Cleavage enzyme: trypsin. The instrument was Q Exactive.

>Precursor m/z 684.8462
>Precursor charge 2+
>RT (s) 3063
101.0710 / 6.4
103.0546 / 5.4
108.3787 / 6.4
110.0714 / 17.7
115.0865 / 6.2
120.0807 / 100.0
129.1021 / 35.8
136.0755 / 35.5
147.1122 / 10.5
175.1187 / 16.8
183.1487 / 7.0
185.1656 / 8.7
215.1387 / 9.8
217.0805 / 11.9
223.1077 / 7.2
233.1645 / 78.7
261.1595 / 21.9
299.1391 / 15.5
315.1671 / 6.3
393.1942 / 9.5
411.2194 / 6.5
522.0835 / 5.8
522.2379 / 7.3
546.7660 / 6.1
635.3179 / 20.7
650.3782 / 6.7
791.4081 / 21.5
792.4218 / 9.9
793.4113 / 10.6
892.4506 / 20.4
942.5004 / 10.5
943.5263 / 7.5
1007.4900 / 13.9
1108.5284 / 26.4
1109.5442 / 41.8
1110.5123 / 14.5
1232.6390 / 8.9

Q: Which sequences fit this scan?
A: {"FLTDTGVLEMSR": 0.99}

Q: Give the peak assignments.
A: imm F 120.08, y1 175.12, int. LT 215.14, int. TD 217.08, a2 233.16, b2 261.16, y3 393.19, y4 522.24, y5 635.32, y7 791.41, y8 892.45, y9 1007.49, y10 1108.53

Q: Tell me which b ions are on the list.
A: b2.

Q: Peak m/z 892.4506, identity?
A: The m/z 892.4506 peak is y8, meaning the last 8 residues (TGVLEMSR), charge 1+.

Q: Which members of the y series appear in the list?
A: y1, y3, y4, y5, y7, y8, y9 and y10.

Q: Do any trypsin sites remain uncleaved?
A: None were missed.